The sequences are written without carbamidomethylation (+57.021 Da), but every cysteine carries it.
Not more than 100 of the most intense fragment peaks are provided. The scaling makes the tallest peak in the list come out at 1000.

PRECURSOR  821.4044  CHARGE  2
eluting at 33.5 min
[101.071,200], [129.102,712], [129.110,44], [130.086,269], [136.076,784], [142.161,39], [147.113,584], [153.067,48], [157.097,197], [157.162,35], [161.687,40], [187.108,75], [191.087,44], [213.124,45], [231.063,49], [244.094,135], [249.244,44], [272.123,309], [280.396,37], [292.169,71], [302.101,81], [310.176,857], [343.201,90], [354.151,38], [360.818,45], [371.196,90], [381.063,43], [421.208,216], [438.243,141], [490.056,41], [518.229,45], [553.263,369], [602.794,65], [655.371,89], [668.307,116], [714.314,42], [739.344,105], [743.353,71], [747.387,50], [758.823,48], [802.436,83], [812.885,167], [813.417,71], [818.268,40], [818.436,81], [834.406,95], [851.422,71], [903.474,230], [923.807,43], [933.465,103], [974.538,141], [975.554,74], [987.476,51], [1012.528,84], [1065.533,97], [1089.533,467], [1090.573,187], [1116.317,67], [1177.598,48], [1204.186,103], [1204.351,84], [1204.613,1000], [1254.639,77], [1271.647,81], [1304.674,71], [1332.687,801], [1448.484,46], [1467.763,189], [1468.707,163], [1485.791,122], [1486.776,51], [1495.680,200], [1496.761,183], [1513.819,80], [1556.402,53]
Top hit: GVDVQRFTADDQYK
Match probability: 90%
Also possible: -
Calculated mass: 1640.7794 Da; Mass error: +9.0 ppm; Matched intensity: 52%; Backbone bonds with an ion: 7 of 13; Protein's organism: Homo sapiens; Measured neutral mass: 1640.794 Da
Annotated peaks: 101.071 -> imm Q; 129.102 -> a2; 130.086 -> y1-NH3; 136.076 -> imm Y; 147.113 -> y1; 157.097 -> b2; 231.063 -> internal DD; 244.094 -> internal DQ; 272.123 -> b3; 302.101 -> internal ADD; 310.176 -> y2; 343.201 -> a4; 371.196 -> b4; 421.208 -> y3-NH3; 553.263 -> y4; 739.344 -> b13-H2O++; 743.353 -> y12++; 812.885 -> parent-NH3++; 903.474 -> b8; 1089.533 -> b10; 1495.680 -> b13

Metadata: The sample material stems from Homo sapiens. The protease here was trypsin. The data were collected using HCD fragmentation.